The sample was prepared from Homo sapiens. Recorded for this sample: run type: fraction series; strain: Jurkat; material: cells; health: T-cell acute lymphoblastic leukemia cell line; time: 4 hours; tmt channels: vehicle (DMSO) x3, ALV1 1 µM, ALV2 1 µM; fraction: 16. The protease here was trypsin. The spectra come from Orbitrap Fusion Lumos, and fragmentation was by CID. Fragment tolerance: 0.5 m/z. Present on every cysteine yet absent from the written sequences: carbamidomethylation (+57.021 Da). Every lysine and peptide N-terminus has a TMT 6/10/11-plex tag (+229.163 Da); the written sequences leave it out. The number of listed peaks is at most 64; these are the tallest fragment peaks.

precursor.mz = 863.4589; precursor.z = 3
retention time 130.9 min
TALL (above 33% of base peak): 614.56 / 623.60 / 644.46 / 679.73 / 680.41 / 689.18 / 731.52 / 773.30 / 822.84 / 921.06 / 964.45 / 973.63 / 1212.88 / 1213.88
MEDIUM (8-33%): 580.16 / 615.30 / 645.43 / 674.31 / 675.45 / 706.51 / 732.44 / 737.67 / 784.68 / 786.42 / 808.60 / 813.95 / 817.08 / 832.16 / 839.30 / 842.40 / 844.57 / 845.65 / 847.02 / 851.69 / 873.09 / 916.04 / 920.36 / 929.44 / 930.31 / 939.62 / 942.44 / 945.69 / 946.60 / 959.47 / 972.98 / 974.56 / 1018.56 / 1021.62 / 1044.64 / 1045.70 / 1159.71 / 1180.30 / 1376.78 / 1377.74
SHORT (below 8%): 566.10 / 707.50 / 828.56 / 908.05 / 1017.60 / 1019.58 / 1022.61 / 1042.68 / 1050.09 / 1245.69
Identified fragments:
580.16 b8(2+)
623.60 b9(2+)
644.46 y4
645.43 y4 13C
689.18 b10(2+)
706.51 b4
707.50 b4 13C
731.52 y5
732.44 y5 13C
737.67 b11(2+)
773.30 b12(2+)
784.68 y13(2+)
822.84 b13(2+)
844.57 y6
873.09 b14(2+)
929.44 b15(2+)
945.69 y7
972.98 b16(2+)
1021.62 b7 or b17(2+)
1044.64 y8
1045.70 y8 13C
1212.88 y10
1213.88 y10 13C
1245.69 b9
1376.78 b10
1377.74 b10 13C
Likeliest peptide: YIAEPSMHSMPAVTLSPNGK, confident, 99%
Modifications: only the fixed ones; Chemical formula: C109[13C]8H188N26[15N]2O33S2; Cleavages seen: 11 of 19; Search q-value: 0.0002; Protein: Pre-mRNA-processing factor 17 (CDC40, O60508); Residues: 455-474; Residues whose order the peaks leave open: Y1-E4, P5-M7, P17-K20